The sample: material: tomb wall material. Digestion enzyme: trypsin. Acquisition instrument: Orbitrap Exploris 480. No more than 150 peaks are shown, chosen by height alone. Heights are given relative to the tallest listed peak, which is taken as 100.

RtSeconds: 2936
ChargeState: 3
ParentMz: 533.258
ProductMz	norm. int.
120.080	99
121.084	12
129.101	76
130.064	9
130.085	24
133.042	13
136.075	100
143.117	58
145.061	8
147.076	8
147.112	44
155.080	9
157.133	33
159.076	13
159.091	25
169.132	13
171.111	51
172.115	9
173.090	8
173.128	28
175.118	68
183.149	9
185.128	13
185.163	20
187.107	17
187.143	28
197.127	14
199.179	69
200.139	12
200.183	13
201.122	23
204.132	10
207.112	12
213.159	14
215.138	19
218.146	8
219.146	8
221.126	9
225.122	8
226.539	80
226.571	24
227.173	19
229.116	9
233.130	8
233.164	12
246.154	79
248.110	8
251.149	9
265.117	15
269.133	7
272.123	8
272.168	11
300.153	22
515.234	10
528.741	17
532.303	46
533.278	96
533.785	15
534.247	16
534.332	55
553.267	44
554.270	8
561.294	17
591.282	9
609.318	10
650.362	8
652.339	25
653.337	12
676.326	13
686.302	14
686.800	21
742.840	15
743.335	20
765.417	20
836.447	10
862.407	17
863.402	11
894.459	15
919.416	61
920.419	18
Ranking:
  ILADEHGWDVTDAR - very high, 99%
Chemical formula: C69H104N20O24; Theoretical neutral mass: 1596.7532 Da; Matched intensity: 26%; Bond coverage: 9 of 13; Neutral mass: 1596.752 Da; Order not shown by the fragments: A3-E5, V10-D12
Annotation: 159.09 = immonium W, 175.12 = y1, 199.18 = a2, 200.18 = a2 M+1, 227.17 = b2, 246.15 = y2, 300.15 = int. LAD, 528.74 = y9++, 561.29 = y5, 676.33 = y6, 686.30 = y12++, 686.80 = y12++ M+1, 742.84 = y13++, 743.34 = y13++ M+1, 862.41 = y7, 919.42 = y8, 920.42 = y8 M+1